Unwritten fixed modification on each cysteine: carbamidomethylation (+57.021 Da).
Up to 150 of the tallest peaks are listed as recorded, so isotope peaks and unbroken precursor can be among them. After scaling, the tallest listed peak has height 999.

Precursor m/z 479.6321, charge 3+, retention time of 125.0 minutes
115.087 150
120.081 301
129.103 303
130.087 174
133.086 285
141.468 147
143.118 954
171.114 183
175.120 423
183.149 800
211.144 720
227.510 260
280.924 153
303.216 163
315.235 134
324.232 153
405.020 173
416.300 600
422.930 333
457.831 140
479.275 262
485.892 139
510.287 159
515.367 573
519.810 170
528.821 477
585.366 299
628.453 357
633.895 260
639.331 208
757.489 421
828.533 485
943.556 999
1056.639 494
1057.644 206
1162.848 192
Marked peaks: 175.120 y1 +R, 303.216 y2 +K, 416.300 y3 +I, 515.367 y4 +V, 628.453 y5 +L, 757.489 y6 +E, 828.533 y7 +A, 943.556 y8 +D, 1056.639 y9 +L, 528.821 y9^2, 585.366 y10^2 +L, 633.895 y11^2 +P, 422.930 y11^3, 171.114 b2 +GL, 143.118 a2, 183.149 internal LP-CO, 211.144 internal LP, 1057.644 y9+i
Putative peptide: GLPLLDAELVIKR - secure
Modifications: none; Chemical formula: C66H117N17O18; Intensity explained: 71%; Backbone bonds with an ion: 11 of 12; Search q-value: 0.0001; Protein: Protein PET122, mitochondrial (PET122, P10355); Residues: 235-247; Species: Saccharomyces cerevisiae; Order taken from the database: G1-L2

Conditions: The sample material stems from Saccharomyces cerevisiae. Experimental condition: material: mitochondria. Peptides were generated by digestion with trypsin. The instrument was Orbitrap Exploris 480.